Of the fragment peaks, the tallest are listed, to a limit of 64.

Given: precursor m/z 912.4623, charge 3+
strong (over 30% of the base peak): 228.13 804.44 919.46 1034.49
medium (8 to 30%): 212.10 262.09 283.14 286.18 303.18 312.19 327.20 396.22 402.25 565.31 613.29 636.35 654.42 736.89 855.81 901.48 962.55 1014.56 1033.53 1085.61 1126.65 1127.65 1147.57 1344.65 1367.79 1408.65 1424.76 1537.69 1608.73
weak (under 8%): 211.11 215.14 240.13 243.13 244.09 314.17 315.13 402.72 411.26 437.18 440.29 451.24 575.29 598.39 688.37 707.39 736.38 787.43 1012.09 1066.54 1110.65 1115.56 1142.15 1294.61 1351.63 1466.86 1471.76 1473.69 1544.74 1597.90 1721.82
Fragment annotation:
303.18 y2
402.25 y3
565.31 y4
636.35 y5
707.39 y6
804.44 y7
402.72 y7²⁺
919.46 y8
1034.49 y9
1147.57 y10
1294.61 y11
1351.63 y12
1408.65 y13
1537.69 y14
1608.73 y15
1721.82 y16
228.13 b2
327.20 b3
440.29 b4
901.48 b8
1014.56 b9
1127.65 b10
1344.65 y13-CH4SO
1473.69 y14-CH4SO
1544.74 y15-CH4SO
211.11 b2-NH3
240.13 int PAA
244.09 int DQ
262.09 int GGM[Oxidation]
314.17 int LAE
315.13 int DQA
Possible peptides:
1. VQVLFDQALLAEGGM[Oxidation]LDDPAAYVQR 99%
Modified residues: oxidation on M15 | Formula: C121H191N31O39S | Monoisotopic mass: 2734.3636 Da | Precursor mass error: +0.5 ppm | Intensity explained: 68% | Cleavages seen: 19 of 24 | Precursor neutral mass: 2734.365 Da | Stretches of unproven order: V1-Q2, F5-A8, Q24-R25
Likely co-fragmented peptide: GNPNALM[Oxidation]VVGAVMVGAIETNKPPVTLK (3+), giving y6 654.42, y10 1126.65, y13 1367.79, y14 1466.86, y15 1597.90

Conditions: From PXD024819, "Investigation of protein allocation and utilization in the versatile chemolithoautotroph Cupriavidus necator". Sample origin: Cupriavidus necator H16. Sample conditions: strain: H16 (DSM 428); genome: GCA_000009285.2; material: whole cells; setting: chemostat steady state; medium: minimal medium, ammonium limitation (fructose carbon source); dilution rate: 0.20 per hour. Protease: trypsin. The instrument in this experiment was Q Exactive HF; ions were fragmented by HCD.